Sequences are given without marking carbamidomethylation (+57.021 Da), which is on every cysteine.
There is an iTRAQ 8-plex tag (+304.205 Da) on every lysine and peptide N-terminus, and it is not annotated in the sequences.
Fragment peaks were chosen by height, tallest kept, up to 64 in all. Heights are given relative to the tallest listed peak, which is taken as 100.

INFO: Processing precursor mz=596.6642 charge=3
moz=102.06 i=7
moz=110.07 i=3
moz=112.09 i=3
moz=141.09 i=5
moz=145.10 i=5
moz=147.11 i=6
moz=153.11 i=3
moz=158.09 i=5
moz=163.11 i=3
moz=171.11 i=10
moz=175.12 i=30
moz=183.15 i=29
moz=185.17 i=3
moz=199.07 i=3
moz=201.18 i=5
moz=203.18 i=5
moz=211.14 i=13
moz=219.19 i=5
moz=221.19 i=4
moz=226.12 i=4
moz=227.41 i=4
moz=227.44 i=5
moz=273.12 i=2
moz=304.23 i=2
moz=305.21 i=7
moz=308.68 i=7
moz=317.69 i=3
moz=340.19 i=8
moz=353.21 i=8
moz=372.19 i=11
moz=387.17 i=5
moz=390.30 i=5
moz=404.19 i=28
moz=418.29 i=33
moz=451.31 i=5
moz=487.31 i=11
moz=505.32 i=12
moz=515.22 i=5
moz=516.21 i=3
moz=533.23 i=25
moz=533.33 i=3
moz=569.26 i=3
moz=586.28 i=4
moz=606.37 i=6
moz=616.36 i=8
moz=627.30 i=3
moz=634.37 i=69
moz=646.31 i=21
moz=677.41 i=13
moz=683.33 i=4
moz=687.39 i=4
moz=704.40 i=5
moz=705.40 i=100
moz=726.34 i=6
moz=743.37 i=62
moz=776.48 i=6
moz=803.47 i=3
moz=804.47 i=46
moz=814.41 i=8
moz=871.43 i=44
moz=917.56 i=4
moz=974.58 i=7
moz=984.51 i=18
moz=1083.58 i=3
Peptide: LSEAVLGAPLEGGDR
Probability correct: 99%
Molecular formula: C70[13C]7H130N21[15N]O26
Error: -1.3 ppm
Explained intensity: 85%
Bonds covered: 12 of 14
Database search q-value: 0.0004
Peak labels: immonium E = 102.06, immonium R-NH3 = 112.09, y1-NH3 = 158.09, internal AV = 171.11, y1 = 175.12, internal PL-CO = 183.15, internal PL = 211.14, internal GAP = 226.12, y2-NH3 = 273.12, internal PLE = 340.19, y7 2+ = 372.19, y4-NH3 = 387.17, a1 = 390.30, y4 = 404.19, b1 = 418.29, b2-H2O = 487.31, b2 = 505.32, y5-H2O = 515.22, y5 = 533.23, internal PLEGGD = 569.26, a3 = 606.37, b3-H2O = 616.36, b3 = 634.37, y6 = 646.31, a4 = 677.41, b4-H2O = 687.39, b4 = 705.40, y7-NH3 = 726.34, y7 = 743.37, a5 = 776.48, b5 = 804.47, y8 = 814.41, y9 = 871.43, b6 = 917.56, b7 = 974.58, y10 = 984.51, y11 = 1083.58

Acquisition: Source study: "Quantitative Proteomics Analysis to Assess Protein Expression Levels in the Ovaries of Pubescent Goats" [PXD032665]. In terms of species, the sample is from Capra hircus. Experimental condition: strain: Anhui white goat; material: ovary; itraq mix: prepubertal and pubertal ovaries. Digestion was done with trypsin. Instrument for these spectra: Q Exactive HF.